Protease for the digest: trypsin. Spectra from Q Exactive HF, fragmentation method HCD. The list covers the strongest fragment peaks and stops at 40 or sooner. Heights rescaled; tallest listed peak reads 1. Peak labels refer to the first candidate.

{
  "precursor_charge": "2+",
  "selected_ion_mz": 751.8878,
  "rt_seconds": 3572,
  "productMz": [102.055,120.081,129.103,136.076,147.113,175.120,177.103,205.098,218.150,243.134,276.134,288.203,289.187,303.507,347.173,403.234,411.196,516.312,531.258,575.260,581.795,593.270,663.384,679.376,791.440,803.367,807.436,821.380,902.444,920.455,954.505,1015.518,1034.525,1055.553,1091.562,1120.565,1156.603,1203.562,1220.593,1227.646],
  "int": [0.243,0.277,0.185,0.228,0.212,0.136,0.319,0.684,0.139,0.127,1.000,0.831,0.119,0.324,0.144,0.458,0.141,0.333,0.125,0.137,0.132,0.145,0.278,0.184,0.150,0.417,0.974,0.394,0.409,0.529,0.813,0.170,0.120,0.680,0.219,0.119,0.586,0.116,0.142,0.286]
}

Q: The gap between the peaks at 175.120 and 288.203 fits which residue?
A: gap=113.083; residue=leucine or isoleucine (L/I); residue mass=113.084

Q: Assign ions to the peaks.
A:
y1	175.120
y2	288.203
y3	403.234
y4	516.312
y5	679.376
y7	807.436
y8	954.505
y11	1227.646
b2	205.098
b3	276.134
b6-18	531.258
a2	177.103
AFGA internal	347.173
imm. F	120.081
imm. Y	136.076

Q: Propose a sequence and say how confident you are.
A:
  GFATTAFGAYLDLR | 98%

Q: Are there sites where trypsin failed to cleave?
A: No, none.

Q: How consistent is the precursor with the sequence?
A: The theoretical value, m/z 751.8855, yields a relative error of +3.0 ppm.

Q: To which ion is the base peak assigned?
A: m/z 276.134 is b3: the first 3 residues (GFA), charge 1+.

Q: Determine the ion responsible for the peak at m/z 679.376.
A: For m/z 679.376, the assignment is y5: the last 5 residues (YLDLR), charge 1+.